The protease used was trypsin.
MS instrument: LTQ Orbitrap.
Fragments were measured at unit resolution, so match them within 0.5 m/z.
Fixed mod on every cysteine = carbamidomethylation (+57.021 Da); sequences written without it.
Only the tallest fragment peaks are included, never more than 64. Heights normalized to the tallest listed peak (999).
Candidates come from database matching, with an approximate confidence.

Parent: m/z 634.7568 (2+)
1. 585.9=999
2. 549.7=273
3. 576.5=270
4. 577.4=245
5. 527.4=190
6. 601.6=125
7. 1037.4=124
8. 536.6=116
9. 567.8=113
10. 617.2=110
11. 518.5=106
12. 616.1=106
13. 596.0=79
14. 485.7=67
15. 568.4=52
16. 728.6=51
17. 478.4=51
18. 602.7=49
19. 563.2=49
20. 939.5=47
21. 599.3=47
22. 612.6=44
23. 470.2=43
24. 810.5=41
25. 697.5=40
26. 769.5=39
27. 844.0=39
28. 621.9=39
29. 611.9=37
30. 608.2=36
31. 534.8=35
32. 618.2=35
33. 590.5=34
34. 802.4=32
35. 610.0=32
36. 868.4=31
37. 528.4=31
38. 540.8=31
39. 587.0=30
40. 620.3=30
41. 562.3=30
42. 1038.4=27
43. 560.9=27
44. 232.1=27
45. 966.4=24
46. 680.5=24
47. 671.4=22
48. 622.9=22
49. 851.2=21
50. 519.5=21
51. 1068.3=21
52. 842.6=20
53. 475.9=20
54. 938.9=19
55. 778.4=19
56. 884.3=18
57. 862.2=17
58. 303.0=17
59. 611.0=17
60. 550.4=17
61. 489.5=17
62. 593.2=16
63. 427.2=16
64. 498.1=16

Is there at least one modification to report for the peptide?
Yes, it is modified: phosphorylation on S4 and phosphorylation on S7.

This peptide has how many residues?
The peptide has 11 residues.

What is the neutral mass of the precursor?
By the relation M = (m/z − 1.00728) × 2, M is 1267.499 Da.

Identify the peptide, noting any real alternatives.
{"SLGS(ph)FRS(ph)AANV": "85%", "S(ph)LGSFRS(ph)AANV": "15%"}

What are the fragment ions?
232.1 y2 | 527.4 b10-H3PO4²⁺ | 576.5 b10²⁺ | 585.9 prec-H3PO4²⁺ | 599.3 y6-H3PO4 | 697.5 y6 | 728.6 b6 | 868.4 b8-H3PO4 | 939.5 b9-H3PO4 | 966.4 b8 | 1037.4 b9 | 1038.4 b9 13C

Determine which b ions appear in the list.
b6, b8, b9 and b10.

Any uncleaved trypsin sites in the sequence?
missed=1; after R6.

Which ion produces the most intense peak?
m/z: 585.9 | Ion: prec-H3PO4²⁺ | Description: the whole peptide after loss of phosphoric acid